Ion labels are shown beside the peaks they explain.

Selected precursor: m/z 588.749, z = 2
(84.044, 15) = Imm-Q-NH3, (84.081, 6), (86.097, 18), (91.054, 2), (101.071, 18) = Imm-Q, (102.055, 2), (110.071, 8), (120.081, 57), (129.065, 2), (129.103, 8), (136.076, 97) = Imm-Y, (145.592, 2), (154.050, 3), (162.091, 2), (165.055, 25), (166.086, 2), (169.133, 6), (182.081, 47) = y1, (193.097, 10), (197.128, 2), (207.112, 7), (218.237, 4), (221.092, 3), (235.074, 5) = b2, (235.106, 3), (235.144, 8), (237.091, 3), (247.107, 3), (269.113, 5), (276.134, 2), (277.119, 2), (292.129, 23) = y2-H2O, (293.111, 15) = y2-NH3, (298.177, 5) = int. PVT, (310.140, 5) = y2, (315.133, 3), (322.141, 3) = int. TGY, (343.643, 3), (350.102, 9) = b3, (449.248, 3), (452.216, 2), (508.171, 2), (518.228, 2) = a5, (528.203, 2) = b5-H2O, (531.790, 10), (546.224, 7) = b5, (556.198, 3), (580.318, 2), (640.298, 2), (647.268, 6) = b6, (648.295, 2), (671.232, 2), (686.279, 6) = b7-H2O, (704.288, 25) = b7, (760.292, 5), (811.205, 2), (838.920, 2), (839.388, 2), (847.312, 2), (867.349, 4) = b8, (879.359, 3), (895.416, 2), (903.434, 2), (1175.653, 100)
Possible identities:
* SM(ox)DPVTGYQY (0.99)
Mods: oxidation on M2
Chemical formula: C51H73N11O19S
Monoisotopic mass: 1175.4805 Da
Matched intensity: 46%
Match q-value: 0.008
Protein's organism: Homo sapiens

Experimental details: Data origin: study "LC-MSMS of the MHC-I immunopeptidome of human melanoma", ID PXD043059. Sample source (organism): Homo sapiens. No digest: the peptides were measured without adding a protease. MS used: orbitrap.